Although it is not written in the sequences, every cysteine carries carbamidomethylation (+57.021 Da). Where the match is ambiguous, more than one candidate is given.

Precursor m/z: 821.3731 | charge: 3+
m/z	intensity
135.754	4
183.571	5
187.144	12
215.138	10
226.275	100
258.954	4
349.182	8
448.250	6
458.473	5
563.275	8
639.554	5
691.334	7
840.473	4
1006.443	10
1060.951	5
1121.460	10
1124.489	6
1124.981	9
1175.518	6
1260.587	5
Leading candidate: LTGAVGSHVFADGEDGEEQDVSSR [0.90]
Theoretical neutral mass: 2461.0993 Da
Explained intensity: 37%
Cleavages seen: 7 of 23
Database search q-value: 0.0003
From protein: Uncharacterized protein (CHLRE_09g389150v5, A0A2K3DDM6)
Neutral mass: 2461.097 Da
Fragment assignments:
135.754	4	n/a
183.571	5	n/a
187.144	12	a_2
215.138	10	b_2
226.275	100	n/a
258.954	4	n/a
349.182	8	y_3
448.250	6	y_4
458.473	5	n/a
563.275	8	y_5
639.554	5	n/a
691.334	7	y_6
840.473	4	n/a
1006.443	10	y_9
1060.951	5	n/a
1121.460	10	y_10
1124.489	6	y_22++
1124.981	9	y_22++ M+1
1175.518	6	n/a
1260.587	5	n/a

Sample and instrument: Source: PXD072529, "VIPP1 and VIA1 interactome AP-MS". Organisms in this study: Synechocystis sp. PCC 6803 and Chlamydomonas reinhardtii. Recorded for this sample: extract: co-immunoprecipitation eluate, in-gel trypsin digest. Proteins were subjected to digestion with trypsin. Fragmentation = HCD.